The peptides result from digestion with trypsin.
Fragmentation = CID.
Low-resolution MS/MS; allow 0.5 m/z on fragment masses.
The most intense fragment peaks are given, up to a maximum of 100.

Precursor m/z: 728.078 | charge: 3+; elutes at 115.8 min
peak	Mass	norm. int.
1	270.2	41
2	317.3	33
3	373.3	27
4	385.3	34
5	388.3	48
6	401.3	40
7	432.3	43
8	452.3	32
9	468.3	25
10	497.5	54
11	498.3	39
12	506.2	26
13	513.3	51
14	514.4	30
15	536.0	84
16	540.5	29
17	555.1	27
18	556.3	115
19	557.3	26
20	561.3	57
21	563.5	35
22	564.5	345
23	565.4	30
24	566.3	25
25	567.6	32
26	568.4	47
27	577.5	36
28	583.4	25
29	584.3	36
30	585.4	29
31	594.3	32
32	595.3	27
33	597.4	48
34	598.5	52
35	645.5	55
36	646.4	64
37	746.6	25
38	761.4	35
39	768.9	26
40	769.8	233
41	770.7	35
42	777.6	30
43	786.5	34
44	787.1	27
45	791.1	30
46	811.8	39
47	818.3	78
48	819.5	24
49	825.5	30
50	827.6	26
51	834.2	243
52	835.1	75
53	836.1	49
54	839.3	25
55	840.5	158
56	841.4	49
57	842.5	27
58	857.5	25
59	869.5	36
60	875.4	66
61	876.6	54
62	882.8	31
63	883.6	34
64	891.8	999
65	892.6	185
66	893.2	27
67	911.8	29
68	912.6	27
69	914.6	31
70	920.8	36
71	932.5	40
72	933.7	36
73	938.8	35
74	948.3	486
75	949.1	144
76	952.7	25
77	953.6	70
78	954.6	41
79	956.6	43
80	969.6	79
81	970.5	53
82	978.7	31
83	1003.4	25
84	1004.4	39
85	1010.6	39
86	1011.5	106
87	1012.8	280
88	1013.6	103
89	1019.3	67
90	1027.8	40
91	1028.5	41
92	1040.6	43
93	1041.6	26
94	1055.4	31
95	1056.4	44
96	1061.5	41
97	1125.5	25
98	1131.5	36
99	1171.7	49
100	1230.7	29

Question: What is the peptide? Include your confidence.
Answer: {"ASEIDEVVLVGGSTRIPAIQK": 0.98}

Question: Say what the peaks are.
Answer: 388.3 = y3, 556.3 = y5, 536.0 = y10(2+), 564.5 = y11(2+), 769.8 = y15(2+), 834.2 = y16(2+), 891.8 = y17(2+), 948.3 = y18(2+), 1012.8 = y19(2+), 401.3 = b4, 956.6 = b9, 557.3 = y5 isotope

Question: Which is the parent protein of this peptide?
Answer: Chaperone protein DnaK (dnaK, Q6MNF8, Bdellovibrio bacteriovorus), residues 323 to 343.

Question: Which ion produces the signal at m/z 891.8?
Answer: At m/z 891.8 the ion is y17(2+), which denotes the last 17 residues (DEVVLVGGSTRIPAIQK), charge 2+.

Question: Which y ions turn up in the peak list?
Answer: y3, y5, y10, y11, y15, y16, y17, y18 and y19.

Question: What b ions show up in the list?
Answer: b4 and b9.